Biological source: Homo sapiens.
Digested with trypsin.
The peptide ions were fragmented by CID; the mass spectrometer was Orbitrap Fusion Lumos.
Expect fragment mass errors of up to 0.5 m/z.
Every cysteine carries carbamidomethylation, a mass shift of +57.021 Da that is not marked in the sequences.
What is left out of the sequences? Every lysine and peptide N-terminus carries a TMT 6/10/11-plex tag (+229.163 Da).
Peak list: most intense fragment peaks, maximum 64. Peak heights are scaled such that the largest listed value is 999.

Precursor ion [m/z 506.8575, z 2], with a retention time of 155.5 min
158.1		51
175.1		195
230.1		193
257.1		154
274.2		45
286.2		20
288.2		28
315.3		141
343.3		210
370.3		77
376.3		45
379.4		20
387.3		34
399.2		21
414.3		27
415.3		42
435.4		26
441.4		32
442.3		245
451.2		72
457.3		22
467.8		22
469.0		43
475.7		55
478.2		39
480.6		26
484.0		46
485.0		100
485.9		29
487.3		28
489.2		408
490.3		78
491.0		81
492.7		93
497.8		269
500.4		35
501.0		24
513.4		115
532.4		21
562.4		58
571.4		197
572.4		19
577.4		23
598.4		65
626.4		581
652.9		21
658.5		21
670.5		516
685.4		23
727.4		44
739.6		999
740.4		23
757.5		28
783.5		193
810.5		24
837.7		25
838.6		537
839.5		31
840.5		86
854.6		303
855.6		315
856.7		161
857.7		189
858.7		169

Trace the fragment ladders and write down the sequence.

The neutral mass is 1011.700 Da for the 2+ precursor at m/z 506.8575.

Here is the y series, read from the C-terminus and starting from water plus a proton (19.018):
y1 175.1: +156.1 = R
y2 274.2: +99.1 = V
y3 387.3: +113.1 = L/I
y4 500.4: +113.1 = L/I
y5 571.4: +71.0 = A
y6 670.5: +99.1 = V
From the last y ion to the intact peptide (MH+): 342.2 = L/I with the terminal +229.16

b series, N-terminal end first, starting from the mass of a proton (1.007):
b1 343.3: +342.3 = L/I with the terminal +229.16
b2 442.3: +99.0 = V
b3 513.4: +71.1 = A
b4 626.4: +113.0 = L/I
b5 739.6: +113.2 = L/I
b6 838.6: +99.0 = V
Difference between MH+ less water and the last b ion: 156.1 = R

Record: peptide LVALLVR, matched; mass 1011.701 Da, calculated. The steps do not tell L from I, so the letters chosen there are not shown by the ladders.

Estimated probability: 0.99
Marked peaks: y1-NH3 at 158.1; y1 at 175.1; y2-NH3 at 257.1; y2 at 274.2; y5^2 at 286.2; a1 at 315.3; b1 at 343.3; y3-NH3 at 370.3; y3 at 387.3; a2 at 414.3; b2 at 442.3; precursor-H2O^2 at 497.8; y4 at 500.4; b3 at 513.4; y5 at 571.4; y5 iso1 at 572.4; a4 at 598.4; b4 at 626.4; y6 at 670.5; b5 at 739.6; b5 iso1 at 740.4; b6 at 838.6; b6 iso1 at 839.5